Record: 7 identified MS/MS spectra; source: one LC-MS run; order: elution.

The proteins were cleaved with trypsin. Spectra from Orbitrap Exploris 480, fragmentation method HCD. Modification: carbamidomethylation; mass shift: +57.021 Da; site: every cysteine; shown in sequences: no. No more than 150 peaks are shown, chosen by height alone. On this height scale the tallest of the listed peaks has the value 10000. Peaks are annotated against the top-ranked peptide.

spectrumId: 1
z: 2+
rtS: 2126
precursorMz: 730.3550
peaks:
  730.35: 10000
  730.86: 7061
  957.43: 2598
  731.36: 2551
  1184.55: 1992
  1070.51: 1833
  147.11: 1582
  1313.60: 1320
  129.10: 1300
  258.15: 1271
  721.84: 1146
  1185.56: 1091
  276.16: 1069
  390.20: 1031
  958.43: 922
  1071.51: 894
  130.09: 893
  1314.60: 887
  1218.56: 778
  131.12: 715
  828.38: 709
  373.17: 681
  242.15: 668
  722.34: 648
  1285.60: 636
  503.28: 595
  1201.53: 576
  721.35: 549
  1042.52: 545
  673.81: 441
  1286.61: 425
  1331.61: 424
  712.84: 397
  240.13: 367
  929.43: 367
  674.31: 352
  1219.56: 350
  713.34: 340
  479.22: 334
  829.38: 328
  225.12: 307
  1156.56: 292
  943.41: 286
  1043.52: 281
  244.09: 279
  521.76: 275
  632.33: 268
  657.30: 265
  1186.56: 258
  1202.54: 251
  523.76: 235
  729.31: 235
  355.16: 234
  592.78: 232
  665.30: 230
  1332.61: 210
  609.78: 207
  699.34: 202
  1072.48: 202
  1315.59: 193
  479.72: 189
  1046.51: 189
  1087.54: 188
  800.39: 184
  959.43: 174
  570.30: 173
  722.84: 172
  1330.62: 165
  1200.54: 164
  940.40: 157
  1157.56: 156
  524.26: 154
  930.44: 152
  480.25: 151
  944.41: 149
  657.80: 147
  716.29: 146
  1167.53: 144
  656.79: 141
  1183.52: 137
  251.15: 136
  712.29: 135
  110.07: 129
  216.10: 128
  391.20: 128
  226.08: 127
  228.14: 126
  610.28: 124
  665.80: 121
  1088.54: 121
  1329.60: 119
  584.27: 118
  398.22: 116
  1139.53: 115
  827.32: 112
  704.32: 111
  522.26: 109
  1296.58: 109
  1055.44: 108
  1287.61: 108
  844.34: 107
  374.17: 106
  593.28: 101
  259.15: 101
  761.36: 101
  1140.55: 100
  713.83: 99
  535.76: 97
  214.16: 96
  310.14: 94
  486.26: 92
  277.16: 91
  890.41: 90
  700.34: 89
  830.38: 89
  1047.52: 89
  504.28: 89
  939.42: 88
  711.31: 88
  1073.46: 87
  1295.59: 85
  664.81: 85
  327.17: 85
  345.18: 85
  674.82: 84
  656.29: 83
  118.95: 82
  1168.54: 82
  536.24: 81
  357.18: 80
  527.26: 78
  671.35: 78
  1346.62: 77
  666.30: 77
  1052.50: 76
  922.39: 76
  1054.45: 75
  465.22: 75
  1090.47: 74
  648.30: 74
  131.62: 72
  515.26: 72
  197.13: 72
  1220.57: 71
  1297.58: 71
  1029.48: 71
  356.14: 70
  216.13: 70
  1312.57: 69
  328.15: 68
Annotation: y1-H2O (129.10) | y1-NH3 (130.09) | y1 (147.11) | a2 (214.16) | int(NE-CO) (216.10) | b2-NH3 (225.12) | int(NE-H2O) (226.08) | int(LN) (228.14) | b2 (242.15) | int(NE) (244.09) | y2-H2O (258.15) | y2-H2O isotope (259.15) | y2 (276.16) | y2 isotope (277.16) | int(ELN) (357.18) | y3-NH3 (373.17) | y3-NH3 isotope (374.17) | y3 (390.20) | y3 isotope (391.20) | b8++ (479.22) | b8++ isotope (479.72) | y4-NH3 (486.26) | y4 (503.28) | y4 isotope (504.28) | y8++ (523.76) | y8++ isotope (524.26) | b9++ (535.76) | b5 (570.30) | b10-NH3++ (584.27) | b10++ (592.78) | b10++ isotope (593.28) | y10++ (609.78) | y10++ isotope (610.28) | y5 (632.33) | b11-H2O++ (648.30) | b11++ (657.30) | b11++ isotope (657.80) | y11-H2O++ (664.81) | y11-NH3++ (665.30) | y11-NH3++ isotope (665.80) | y11-NH3++ 2nd isotope (666.30) | a6 (671.35) | y11++ (673.81) | y11++ isotope (674.31) | y11++ 2nd isotope (674.82) | b6 (699.34) | b6 isotope (700.34) | parent-H2O++ (721.35) | parent-NH3++ (721.84) | parent-NH3++ isotope (722.34) | parent-NH3++ 2nd isotope (722.84) | parent++ (730.35) | parent++ isotope (730.86) | parent++ 2nd isotope (731.36) | y6 (761.36) | a7 (800.39) | b7 (828.38) | b7 isotope (829.38) | b7 2nd isotope (830.38) | y7 (890.41) | a8 (929.43) | a8 isotope (930.44) | b8-H2O (939.42) | b8-NH3 (940.40) | b8 (957.43) | b8 isotope (958.43) | b8 2nd isotope (959.43) | y8-NH3 (1029.48) | a9 (1042.52) | a9 isotope (1043.52) | y8 (1046.51) | y8 isotope (1047.52) | b9-H2O (1052.50) | b9 (1070.51) | b9 isotope (1071.51) | a10 (1156.56) | a10 isotope (1157.56) | b10-NH3 (1167.53) | b10-NH3 isotope (1168.54) | b10 (1184.55) | b10 isotope (1185.56) | b10 2nd isotope (1186.56) | y10-NH3 (1201.53) | y10-NH3 isotope (1202.54) | y10 (1218.56) | y10 isotope (1219.56) | y10 2nd isotope (1220.57) | a11 (1285.60) | a11 isotope (1286.61) | a11 2nd isotope (1287.61) | b11-H2O (1295.59) | b11-NH3 (1296.58) | b11-NH3 isotope (1297.58) | b11 (1313.60) | b11 isotope (1314.60) | b11 2nd isotope (1315.59) | y11-NH3 (1329.60) | y11 (1346.62)
Possible peptides:
#1 LQGDREEELNEK	confident, 99%
Calculated mass: 1458.6951 Da

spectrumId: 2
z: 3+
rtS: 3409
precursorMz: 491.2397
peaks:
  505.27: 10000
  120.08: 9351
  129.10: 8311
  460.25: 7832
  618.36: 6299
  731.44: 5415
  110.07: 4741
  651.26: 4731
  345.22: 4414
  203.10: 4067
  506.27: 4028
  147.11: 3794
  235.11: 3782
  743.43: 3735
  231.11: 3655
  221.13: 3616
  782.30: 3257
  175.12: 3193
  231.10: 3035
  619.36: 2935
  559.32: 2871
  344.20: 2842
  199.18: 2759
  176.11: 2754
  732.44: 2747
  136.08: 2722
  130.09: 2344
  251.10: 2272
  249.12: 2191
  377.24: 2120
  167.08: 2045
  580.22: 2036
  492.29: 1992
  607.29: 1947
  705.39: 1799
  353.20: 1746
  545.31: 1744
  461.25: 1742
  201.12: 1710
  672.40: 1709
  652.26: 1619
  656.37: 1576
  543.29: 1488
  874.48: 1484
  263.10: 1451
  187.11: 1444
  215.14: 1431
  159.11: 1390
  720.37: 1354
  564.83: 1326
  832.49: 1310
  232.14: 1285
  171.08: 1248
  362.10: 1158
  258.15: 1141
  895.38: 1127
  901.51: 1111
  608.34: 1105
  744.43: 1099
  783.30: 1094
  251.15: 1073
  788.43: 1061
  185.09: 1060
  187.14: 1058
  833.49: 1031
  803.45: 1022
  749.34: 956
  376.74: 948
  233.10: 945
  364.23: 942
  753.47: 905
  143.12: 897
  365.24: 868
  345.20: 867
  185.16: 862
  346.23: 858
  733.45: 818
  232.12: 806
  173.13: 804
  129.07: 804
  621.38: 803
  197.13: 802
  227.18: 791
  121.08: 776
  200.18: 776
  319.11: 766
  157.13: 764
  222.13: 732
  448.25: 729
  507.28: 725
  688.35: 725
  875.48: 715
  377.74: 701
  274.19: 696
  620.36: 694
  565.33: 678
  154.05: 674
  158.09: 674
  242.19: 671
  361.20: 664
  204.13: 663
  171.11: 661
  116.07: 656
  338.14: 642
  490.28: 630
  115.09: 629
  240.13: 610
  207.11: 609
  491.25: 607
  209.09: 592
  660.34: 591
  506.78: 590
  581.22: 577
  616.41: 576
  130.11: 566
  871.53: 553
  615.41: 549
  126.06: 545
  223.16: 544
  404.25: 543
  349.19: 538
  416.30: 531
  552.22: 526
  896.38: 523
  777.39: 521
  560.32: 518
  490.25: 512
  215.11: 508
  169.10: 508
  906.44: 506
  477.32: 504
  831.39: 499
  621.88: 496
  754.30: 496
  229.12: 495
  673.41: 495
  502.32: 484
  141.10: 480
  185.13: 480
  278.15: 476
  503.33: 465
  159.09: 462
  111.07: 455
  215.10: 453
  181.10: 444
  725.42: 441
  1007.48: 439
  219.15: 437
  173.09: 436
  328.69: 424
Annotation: imm(H) (110.07) | imm(H) isotope (111.07) | y1-NH3 (158.09) | y1 (175.12) | y2-NH3 (215.11) | y2 (232.14) | a2 (233.10) | int(AEH) (338.14) | int(MLV) (344.20) | int(MLV) isotope (345.20) | y3 (345.22) | y3 isotope (346.23) | y4 (460.25) | y4 isotope (461.25) | y5 (559.32) | y5 isotope (560.32) | b5-H2O (580.22) | b5-H2O isotope (581.22) | b6-H2O (651.26) | b6-H2O isotope (652.26) | y6 (672.40) | y6 isotope (673.41) | b7-H2O (782.30) | b7-H2O isotope (783.30) | y7 (803.45) | y8 (874.48) | y8 isotope (875.48) | b8-H2O (895.38) | b8-H2O isotope (896.38)
Possible peptides:
#1 EMAEHAMLVDLGR	confident, 99%
Calculated mass: 1470.6959 Da

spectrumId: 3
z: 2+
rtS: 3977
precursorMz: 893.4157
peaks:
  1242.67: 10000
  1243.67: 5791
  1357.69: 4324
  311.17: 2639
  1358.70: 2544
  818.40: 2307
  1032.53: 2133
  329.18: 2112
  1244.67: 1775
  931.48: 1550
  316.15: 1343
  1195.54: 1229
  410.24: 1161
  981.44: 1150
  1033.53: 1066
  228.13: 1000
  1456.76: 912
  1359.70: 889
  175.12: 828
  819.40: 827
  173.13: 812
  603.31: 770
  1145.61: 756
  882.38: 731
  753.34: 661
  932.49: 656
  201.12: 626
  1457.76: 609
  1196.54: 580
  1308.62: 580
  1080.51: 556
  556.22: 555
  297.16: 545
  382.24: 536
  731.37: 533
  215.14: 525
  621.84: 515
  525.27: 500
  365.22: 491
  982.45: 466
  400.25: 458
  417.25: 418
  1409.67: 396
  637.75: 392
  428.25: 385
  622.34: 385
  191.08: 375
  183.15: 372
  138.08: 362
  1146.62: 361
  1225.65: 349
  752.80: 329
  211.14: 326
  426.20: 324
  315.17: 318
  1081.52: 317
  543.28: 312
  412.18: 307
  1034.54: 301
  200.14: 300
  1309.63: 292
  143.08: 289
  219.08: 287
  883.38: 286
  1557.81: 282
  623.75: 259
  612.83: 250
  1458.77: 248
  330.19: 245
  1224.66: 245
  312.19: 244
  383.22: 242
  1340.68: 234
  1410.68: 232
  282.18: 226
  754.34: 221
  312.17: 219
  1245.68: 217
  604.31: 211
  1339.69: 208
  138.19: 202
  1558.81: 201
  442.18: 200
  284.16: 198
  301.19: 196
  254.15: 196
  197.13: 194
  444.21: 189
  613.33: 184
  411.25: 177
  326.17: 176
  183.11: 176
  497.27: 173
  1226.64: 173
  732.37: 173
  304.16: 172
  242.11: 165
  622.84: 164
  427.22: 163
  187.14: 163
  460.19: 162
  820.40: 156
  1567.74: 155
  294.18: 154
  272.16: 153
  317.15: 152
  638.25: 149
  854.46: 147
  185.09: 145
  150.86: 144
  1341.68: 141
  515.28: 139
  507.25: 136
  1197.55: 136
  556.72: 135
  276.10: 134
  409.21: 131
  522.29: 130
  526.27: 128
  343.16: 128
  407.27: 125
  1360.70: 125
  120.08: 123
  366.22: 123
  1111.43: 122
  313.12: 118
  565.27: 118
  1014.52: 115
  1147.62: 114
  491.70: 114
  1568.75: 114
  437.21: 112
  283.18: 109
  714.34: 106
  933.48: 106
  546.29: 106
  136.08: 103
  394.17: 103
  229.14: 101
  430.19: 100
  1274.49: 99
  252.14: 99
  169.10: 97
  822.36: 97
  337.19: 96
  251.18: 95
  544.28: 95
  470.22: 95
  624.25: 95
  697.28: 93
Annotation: imm(F) (120.08) | y1 (175.12) | a2 (191.08) | b2 (219.08) | b3 (276.10) | y3 (437.21) | b5-H2O (460.19) | y4 (565.27) | y6 (753.34) | y6 isotope (754.34) | y7 (882.38) | y7 isotope (883.38) | y8 (981.44) | y8 isotope (982.45) | y9 (1080.51) | y9 isotope (1081.52) | y10 (1195.54) | y10 isotope (1196.54) | y10 2nd isotope (1197.55) | y11 (1308.62) | y11 isotope (1309.63) | y12 (1409.67) | y12 isotope (1410.68) | y14 (1567.74) | y14 isotope (1568.75)
Possible peptides:
#1 SMGTTLDVVEGMQFDR	fairly confident, 90%
Calculated mass: 1784.8073 Da
Looks chimeric with: GGITVDPLTLSQGELER [z=2] - b3 (228.13) | y2 (304.16) | b4 (329.18) | y3 (417.25) | b5 (428.25) | b6 (543.28) | y4 (546.29) | y5 (603.31) | y6 (731.37) | y7 (818.40) | b9 (854.46) | y8 (931.48) | y9 (1032.53) | y10 (1145.61) | y11 (1242.67) | y12 (1357.69) | y13 (1456.76) | y14 (1557.81)

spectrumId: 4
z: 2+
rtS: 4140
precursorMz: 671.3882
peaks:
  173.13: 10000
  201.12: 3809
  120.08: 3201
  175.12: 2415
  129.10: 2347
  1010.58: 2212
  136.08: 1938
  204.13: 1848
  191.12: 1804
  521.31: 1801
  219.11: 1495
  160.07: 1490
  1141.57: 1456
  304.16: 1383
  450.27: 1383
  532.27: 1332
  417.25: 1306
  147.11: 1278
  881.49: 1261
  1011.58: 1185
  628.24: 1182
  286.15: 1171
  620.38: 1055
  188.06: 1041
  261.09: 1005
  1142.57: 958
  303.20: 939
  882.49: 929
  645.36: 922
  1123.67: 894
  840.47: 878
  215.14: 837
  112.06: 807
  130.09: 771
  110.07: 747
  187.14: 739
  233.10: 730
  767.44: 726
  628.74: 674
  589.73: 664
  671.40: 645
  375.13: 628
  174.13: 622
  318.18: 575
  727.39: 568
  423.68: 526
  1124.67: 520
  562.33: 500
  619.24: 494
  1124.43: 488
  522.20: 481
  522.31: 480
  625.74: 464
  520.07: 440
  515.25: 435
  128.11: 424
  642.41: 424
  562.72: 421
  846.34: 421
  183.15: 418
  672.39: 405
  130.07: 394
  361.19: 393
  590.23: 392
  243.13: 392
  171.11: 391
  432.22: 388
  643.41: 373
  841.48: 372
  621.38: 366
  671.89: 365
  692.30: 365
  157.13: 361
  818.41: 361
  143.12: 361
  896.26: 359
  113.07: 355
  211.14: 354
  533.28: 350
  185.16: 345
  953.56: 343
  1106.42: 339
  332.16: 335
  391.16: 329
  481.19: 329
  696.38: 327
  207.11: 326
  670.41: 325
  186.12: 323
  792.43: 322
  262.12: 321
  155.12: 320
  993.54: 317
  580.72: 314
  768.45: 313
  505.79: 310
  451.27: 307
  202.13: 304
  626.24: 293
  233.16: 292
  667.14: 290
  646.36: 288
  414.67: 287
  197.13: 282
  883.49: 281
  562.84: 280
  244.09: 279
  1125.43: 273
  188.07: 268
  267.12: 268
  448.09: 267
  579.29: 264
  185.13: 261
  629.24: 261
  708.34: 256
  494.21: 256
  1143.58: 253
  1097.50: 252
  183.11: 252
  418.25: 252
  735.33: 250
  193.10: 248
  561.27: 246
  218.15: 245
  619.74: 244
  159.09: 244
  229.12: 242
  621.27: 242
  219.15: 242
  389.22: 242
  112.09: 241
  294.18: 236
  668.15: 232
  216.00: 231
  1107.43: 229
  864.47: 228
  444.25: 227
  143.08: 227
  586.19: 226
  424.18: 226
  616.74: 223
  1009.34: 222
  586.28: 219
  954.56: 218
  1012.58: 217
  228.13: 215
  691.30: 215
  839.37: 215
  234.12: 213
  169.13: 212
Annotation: imm(R-NH3) (112.09) | imm(F) (120.08) | y1-H2O (129.10) | y1-NH3 (130.09) | imm(Y) (136.08) | y1 (147.11) | a2 (191.12) | b2 (219.11) | y2 (294.18) | int(FLG) (318.18) | b4 (389.22) | y8++ (505.79) | y9++ (562.33) | y9++ isotope (562.84) | y5 (727.39) | y6 (840.47) | y6 isotope (841.48) | y7 (953.56) | y7 isotope (954.56) | y8 (1010.58) | y8 isotope (1011.58) | y8 2nd isotope (1012.58) | y9 (1123.67) | y9 isotope (1124.67)
Possible peptides:
#1 AFLGLLNRYFK	confident, 99%
Calculated mass: 1340.7605 Da

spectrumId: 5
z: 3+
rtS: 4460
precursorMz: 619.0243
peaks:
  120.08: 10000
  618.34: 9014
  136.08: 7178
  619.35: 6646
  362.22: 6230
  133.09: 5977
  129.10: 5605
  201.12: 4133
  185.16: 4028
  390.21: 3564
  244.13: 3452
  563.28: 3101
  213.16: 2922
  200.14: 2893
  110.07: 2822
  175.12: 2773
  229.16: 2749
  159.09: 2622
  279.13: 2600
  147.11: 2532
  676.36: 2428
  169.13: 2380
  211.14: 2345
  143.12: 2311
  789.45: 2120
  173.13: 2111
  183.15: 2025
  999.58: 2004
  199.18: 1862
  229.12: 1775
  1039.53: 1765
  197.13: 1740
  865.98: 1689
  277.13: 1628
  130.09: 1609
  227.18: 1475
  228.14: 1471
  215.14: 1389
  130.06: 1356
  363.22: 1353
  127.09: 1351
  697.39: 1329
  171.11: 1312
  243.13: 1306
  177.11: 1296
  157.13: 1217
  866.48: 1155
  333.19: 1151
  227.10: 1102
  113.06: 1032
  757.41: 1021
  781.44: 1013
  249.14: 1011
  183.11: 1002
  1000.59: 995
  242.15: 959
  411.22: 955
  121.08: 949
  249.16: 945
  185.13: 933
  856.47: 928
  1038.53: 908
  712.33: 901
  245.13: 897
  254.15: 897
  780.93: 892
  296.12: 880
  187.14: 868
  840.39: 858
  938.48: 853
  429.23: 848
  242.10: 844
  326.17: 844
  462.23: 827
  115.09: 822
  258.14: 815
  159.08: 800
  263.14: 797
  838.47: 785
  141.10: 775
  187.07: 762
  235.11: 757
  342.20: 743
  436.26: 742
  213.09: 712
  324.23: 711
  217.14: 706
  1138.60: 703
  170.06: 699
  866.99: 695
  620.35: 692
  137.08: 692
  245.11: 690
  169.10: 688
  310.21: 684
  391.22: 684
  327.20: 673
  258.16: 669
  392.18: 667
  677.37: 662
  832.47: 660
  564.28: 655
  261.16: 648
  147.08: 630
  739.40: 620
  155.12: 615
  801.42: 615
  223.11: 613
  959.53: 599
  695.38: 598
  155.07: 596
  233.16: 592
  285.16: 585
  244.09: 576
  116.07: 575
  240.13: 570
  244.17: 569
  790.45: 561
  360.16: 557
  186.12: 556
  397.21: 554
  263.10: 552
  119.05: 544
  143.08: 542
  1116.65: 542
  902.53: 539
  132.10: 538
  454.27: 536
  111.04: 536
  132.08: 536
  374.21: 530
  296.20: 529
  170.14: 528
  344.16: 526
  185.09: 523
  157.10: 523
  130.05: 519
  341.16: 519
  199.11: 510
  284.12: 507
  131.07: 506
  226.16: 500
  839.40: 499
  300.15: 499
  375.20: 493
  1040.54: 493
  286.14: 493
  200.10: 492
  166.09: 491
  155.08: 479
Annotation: a2 (173.13) | y1 (175.12) | b2-H2O (183.11) | b2 (201.12) | y4-NH3++ (223.11) | b3-H2O (240.13) | b3 (258.14) | y3 (333.19) | y4 (462.23) | y5 (563.28) | y5 isotope (564.28) | y6 (676.36) | y6 isotope (677.37) | b8-H2O (739.40) | b8 (757.41) | y7 (789.45) | y7 isotope (790.45) | b9-H2O (838.47) | b9 (856.47) | y8 (902.53) | y9 (999.58) | y9 isotope (1000.59)
Possible peptides:
#1 VTGTGVLEVPLLLTETGR	confident, 99%
Calculated mass: 1854.0462 Da

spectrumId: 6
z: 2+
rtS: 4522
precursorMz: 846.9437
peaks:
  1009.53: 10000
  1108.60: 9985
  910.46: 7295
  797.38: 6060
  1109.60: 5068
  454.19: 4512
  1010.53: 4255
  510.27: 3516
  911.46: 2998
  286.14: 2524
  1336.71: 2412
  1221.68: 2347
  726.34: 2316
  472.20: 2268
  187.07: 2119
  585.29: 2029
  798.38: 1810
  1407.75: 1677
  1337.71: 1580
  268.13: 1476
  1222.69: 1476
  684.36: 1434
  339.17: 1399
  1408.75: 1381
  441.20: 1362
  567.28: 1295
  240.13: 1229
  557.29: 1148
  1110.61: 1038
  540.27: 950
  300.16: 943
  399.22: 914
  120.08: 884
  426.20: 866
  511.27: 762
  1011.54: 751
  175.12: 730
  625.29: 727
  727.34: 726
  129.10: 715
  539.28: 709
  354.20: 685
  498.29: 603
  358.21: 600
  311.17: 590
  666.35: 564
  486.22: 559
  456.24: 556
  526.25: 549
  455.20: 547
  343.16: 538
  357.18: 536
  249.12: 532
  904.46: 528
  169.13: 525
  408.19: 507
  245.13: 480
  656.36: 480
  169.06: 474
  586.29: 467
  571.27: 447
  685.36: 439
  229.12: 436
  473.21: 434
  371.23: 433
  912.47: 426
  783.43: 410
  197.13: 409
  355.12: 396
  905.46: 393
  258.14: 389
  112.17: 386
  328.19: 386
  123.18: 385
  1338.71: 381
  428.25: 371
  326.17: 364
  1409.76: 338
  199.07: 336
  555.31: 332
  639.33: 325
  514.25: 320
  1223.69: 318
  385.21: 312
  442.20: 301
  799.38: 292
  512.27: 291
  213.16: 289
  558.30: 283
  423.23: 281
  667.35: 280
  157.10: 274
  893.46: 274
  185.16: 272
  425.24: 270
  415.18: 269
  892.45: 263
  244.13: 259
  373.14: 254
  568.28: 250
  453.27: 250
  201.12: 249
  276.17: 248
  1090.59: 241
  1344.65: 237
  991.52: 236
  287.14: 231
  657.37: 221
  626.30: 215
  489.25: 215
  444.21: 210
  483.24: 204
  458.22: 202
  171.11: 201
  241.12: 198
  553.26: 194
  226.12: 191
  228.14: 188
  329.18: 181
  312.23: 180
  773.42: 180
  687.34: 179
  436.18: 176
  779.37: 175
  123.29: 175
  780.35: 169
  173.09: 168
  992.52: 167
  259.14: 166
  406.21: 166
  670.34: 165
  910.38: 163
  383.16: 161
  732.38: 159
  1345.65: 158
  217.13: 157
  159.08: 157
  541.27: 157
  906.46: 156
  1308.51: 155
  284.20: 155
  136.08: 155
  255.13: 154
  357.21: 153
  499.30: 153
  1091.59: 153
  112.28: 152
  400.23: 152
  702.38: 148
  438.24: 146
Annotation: imm(F) (120.08) | int(GV-CO) (129.10) | int(GV) (157.10) | a2 (159.08) | b2-H2O (169.06) | int(VA) (171.11) | int(AT) (173.09) | y1 (175.12) | int(IV-CO) (185.16) | b2 (187.07) | int(DI-CO) (201.12) | int(IV) (213.16) | int(GVA) (228.14) | int(DI) (229.12) | int(FT) (249.12) | a3 (258.14) | y2-NH3 (259.14) | b3-H2O (268.13) | y2 (276.17) | int(VIA) (284.20) | b3 (286.14) | b3 isotope (287.14) | int(ADI) (300.16) | int(IVV) (312.23) | int(DIV) (328.19) | a4 (329.18) | b4-H2O (339.17) | int(GVAD) (343.16) | b4 (357.18) | int(VADI) (399.22) | int(VADI) isotope (400.23) | y3-NH3 (406.21) | y3 (423.23) | a5 (444.21) | b5-H2O (454.19) | b5-H2O isotope (455.20) | b5 (472.20) | b5 isotope (473.21) | y4 (510.27) | y4 isotope (511.27) | y4 2nd isotope (512.27) | a6 (557.29) | a6 isotope (558.30) | b6-H2O (567.28) | b6-H2O isotope (568.28) | b6 (585.29) | b6 isotope (586.29) | y5 (625.29) | y5 isotope (626.30) | a7 (656.36) | a7 isotope (657.37) | b7-H2O (666.35) | b7-H2O isotope (667.35) | b7 (684.36) | b7 isotope (685.36) | y6 (726.34) | y6 isotope (727.34) | y15-H2O++ (773.42) | y7-H2O (779.37) | y7-NH3 (780.35) | b8 (783.43) | y7 (797.38) | y7 isotope (798.38) | y7 2nd isotope (799.38) | y8-H2O (892.45) | y8 (910.46) | y8 isotope (911.46) | y8 2nd isotope (912.47) | y9-H2O (991.52) | y9-H2O isotope (992.52) | y9 (1009.53) | y9 isotope (1010.53) | y9 2nd isotope (1011.54) | y10-H2O (1090.59) | y10-H2O isotope (1091.59) | y10 (1108.60) | y10 isotope (1109.60) | y10 2nd isotope (1110.61) | y11 (1221.68) | y11 isotope (1222.69) | y11 2nd isotope (1223.69) | y12 (1336.71) | y12 isotope (1337.71) | y12 2nd isotope (1338.71) | y13 (1407.75) | y13 isotope (1408.75) | y13 2nd isotope (1409.76)
Possible peptides:
#1 EGVADIVVIATDSFTR	confident, 99%
Calculated mass: 1691.8730 Da

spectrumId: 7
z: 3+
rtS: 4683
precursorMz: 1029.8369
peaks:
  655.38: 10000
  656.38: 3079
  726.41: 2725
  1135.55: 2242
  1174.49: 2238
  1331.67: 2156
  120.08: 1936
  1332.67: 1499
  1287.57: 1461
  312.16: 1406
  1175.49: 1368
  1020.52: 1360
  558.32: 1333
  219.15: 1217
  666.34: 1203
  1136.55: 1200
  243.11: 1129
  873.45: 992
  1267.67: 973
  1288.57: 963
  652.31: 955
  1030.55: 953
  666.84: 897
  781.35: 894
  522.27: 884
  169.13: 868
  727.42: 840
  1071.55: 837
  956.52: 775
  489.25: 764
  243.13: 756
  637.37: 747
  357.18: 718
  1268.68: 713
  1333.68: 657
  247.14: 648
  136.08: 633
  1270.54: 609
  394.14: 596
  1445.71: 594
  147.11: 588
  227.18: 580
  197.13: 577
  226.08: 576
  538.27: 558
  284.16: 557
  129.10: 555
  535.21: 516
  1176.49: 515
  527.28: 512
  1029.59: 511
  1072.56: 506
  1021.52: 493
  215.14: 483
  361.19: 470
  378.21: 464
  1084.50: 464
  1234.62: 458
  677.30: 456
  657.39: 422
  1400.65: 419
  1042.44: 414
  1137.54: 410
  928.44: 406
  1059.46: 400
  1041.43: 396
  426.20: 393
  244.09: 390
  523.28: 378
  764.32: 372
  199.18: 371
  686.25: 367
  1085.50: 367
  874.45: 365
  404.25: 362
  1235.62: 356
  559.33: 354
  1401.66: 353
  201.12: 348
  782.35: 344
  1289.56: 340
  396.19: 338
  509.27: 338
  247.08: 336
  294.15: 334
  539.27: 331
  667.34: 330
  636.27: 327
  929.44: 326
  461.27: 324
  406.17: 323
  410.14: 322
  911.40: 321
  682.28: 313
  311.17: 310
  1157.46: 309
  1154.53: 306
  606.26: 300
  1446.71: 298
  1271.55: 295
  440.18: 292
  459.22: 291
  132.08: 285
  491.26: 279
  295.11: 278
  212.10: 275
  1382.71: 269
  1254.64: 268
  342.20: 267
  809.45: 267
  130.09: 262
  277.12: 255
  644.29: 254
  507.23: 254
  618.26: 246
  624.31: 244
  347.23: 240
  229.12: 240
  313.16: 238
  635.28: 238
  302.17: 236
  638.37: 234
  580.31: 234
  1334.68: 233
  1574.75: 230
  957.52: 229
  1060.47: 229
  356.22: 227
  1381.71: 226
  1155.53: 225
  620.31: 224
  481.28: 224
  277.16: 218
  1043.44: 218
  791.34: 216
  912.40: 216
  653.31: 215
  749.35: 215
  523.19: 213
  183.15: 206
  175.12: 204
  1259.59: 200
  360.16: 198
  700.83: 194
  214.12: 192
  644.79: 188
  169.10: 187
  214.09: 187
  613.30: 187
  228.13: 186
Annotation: imm(F) (120.08) | y1-H2O (129.10) | y1-NH3 (130.09) | imm(Y) (136.08) | y1 (147.11) | int(AP) (169.10) | int(PV-CO) (169.13) | int(PV) (197.13) | int(II-CO) (199.18) | int(SI) (201.12) | int(NP) (212.10) | int(VN) (214.12) | int(LE-CO) (215.14) | a2 (219.15) | int(EN-H2O) (226.08) | int(II) (227.18) | int(DI) (229.12) | int(NQ) (243.11) | int(LE) (243.13) | int(EN) (244.09) | int(MD) (247.08) | b2 (247.14) | int(EF) (277.12) | int(FM(ox)) (295.11) | int(NPV) (311.17) | int(PVD) (312.16) | int(PVD) isotope (313.16) | int(DII) (342.20) | y3 (347.23) | int(ILE) (356.22) | int(LEN) (357.18) | int(MDI) (360.16) | b3 (361.19) | int(FMD) (394.14) | int(PPGGS) (396.19) | y4 (404.25) | int(NQY) (406.17) | int(DFM(ox)) (410.14) | int(NPVD) (426.20) | int(YEF) (440.18) | int(PVDF) (459.22) | y5 (461.27) | b4 (489.25) | int(FMDI) (507.23) | int(PPGGSI) (509.27) | int(EFMD) (523.19) | int(NQYE) (535.21) | y6 (558.32) | y6 isotope (559.33) | int(PVDFM(ox)) (606.26) | a5 (624.31) | b5-NH3 (635.28) | y7-H2O (637.37) | y7-H2O isotope (638.37) | b5 (652.31) | b5 isotope (653.31) | y7 (655.38) | y7 isotope (656.38) | y7 2nd isotope (657.39) | y13++ (666.34) | y13++ isotope (666.84) | y13++ 2nd isotope (667.34) | int(PVDFM(ox)A) (677.30) | y8 (726.41) | y8 isotope (727.42) | b6-NH3 (764.32) | b6 (781.35) | b6 isotope (782.35) | y9-CH4SO (809.45) | y9 (873.45) | y9 isotope (874.45) | b7-NH3 (911.40) | b7-NH3 isotope (912.40) | y10-CH4SO (956.52) | y10-CH4SO isotope (957.52) | y10 (1020.52) | y10 isotope (1021.52) | b8-NH3 (1042.44) | b8-NH3 isotope (1043.44) | b8 (1059.46) | b8 isotope (1060.47) | y11-CH4SO (1071.55) | y11-CH4SO isotope (1072.56) | y11 (1135.55) | y11 isotope (1136.55) | b9-NH3 (1157.46) | b9 (1174.49) | b9 isotope (1175.49) | b9 2nd isotope (1176.49) | y12 (1234.62) | y12 isotope (1235.62) | y13-CH4SO (1267.67) | y13-CH4SO isotope (1268.68) | b10-NH3 (1270.54) | b10-NH3 isotope (1271.55) | b10 (1287.57) | b10 isotope (1288.57) | y13 (1331.67) | y13 isotope (1332.67) | y13 2nd isotope (1333.68) | y13 3rd isotope (1334.68) | y14-CH4SO (1381.71) | y14-CH4SO isotope (1382.71) | b11 (1400.65) | b11 isotope (1401.66) | y14 (1445.71) | y14 isotope (1446.71) | y15 (1574.75)
Possible peptides:
#1 FVNQYEFMDIILENPVDFM(ox)APPGGSIK	confident, 99%
Calculated mass: 3086.4769 Da